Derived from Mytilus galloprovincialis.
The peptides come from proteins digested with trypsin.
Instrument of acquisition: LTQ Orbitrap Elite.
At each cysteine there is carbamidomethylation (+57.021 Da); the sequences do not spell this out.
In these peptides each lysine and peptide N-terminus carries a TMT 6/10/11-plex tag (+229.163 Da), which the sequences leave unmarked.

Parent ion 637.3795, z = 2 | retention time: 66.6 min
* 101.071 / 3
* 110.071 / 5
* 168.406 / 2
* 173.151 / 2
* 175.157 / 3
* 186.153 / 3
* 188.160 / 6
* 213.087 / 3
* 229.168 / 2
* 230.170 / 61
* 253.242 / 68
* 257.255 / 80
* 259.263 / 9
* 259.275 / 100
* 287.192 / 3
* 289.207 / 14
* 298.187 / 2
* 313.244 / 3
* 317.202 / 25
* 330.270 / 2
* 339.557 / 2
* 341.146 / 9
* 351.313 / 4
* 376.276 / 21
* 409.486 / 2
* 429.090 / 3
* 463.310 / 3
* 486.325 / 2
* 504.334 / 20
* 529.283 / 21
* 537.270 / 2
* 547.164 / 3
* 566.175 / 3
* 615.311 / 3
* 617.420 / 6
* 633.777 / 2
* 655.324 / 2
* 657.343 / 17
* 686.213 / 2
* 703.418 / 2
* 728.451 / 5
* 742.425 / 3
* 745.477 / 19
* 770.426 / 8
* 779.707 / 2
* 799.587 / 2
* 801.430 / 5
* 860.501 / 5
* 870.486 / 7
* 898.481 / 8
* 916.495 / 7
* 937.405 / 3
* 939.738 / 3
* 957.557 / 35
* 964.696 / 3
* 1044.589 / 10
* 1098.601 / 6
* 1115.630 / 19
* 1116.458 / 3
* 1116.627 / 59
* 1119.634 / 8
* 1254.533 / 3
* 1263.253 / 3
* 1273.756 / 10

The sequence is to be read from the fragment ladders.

The precursor's neutral mass is 1272.744 Da, given m/z 637.3795 and charge 2+.

The y ladder begins at 19.018 (water plus a proton) and is read from the C-terminus:
y1 376.276: +357.258 = K(+229.16)
y2 504.334: +128.058 = Q
y3 617.420: +113.086 = L/I
y4 745.477: +128.057 = Q
y5 860.501: +115.024 = D
y6 957.557: +97.056 = P
Subtract the last y ion from the whole peptide (MH+): 316.19 = S with the terminal +229.16

The b ladder begins at 1.007 (a proton) and is read from the N-terminus:
b1 317.202: +316.195 = S with the terminal +229.16
b3 529.283: +212.081 = a gap that may be D + P (this step gives no order)
b4 657.343: +128.060 = Q
b5 770.426: +113.083 = L/I
b6 898.481: +128.055 = Q
Whole peptide (MH+, less water) minus the last b ion: 357.26 = K(+229.16)

The match is SPDQIQK (calculated mass 1272.744 Da). Telling L from I takes more than these masses.

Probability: 0.99
Explained peaks: 230.170 -> tag ion; 957.557 -> y(6); 317.202 -> b(1); 529.283 -> b(3); 376.276 -> y(1); 504.334 -> y(2); 745.477 -> y(4); 657.343 -> b(4); 289.207 -> a(1); 1273.756 -> precursor; 341.146 -> PDQ internal; 770.426 -> b(5); 898.481 -> b(6); 870.486 -> a(6); 617.420 -> y(3); 860.501 -> y(5); 728.451 -> y(4)-NH3; 101.071 -> immonium Q; 486.325 -> y(2)-H2O